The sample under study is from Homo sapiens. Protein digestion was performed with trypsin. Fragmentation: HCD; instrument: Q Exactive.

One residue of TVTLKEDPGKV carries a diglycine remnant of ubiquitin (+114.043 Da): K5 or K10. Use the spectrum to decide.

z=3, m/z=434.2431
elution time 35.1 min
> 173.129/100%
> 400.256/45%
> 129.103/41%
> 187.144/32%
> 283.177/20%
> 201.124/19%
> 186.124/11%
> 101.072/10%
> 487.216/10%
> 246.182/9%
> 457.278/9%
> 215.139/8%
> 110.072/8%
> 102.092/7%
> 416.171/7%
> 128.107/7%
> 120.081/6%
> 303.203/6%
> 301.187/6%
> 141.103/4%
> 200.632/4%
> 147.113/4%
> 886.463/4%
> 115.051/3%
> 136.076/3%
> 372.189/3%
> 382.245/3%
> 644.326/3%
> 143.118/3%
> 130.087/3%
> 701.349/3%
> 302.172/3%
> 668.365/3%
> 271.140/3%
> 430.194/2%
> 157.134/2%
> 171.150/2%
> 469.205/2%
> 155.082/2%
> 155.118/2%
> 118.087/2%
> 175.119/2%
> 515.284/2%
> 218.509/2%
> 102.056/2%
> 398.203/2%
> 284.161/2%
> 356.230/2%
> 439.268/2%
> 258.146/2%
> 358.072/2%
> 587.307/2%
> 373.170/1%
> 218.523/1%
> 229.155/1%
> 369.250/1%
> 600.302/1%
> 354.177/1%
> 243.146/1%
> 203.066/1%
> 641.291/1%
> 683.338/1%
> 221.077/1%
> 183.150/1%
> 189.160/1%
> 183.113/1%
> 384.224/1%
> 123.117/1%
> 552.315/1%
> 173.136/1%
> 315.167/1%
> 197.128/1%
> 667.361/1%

The modification is placed on K5, which gives TVTLK[+114.0429]EDPGKV. K5 fits y2 at 246.182, y3 at 303.203 and y4 at 400.256; the alternative, K10, fails to.

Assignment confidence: confident
Annotation: 102.056 = imm E | 118.087 = y1 | 155.082 = int(PG) | 173.129 = a2 | 183.113 = b2-H2O | 186.124 = int(GK) | 187.144 = int(TL-CO) | 197.128 = int(TL-H2O) | 200.632 = y4²⁺ | 201.124 = b2 | 215.139 = int(TL) | 229.155 = y2-NH3 | 246.182 = y2 | 258.146 = y5²⁺ | 283.177 = int(PGK) | 284.161 = b3-H2O | 302.172 = b3 | 303.203 = y3 | 354.177 = int(K[+114.0429]E-H2O) | 356.230 = int(LK[+114.0429]) | 372.189 = int(K[+114.0429]E) | 382.245 = y4-H2O | 398.203 = int(DPGK) | 400.256 = y4 | 439.268 = int(TLK[+114.0429]-H2O) | 457.278 = int(TLK[+114.0429]) | 469.205 = int(K[+114.0429]ED-H2O) | 487.216 = int(K[+114.0429]ED) | 515.284 = y5 | 600.302 = int(LK[+114.0429]ED) | 644.326 = y6 | 886.463 = y7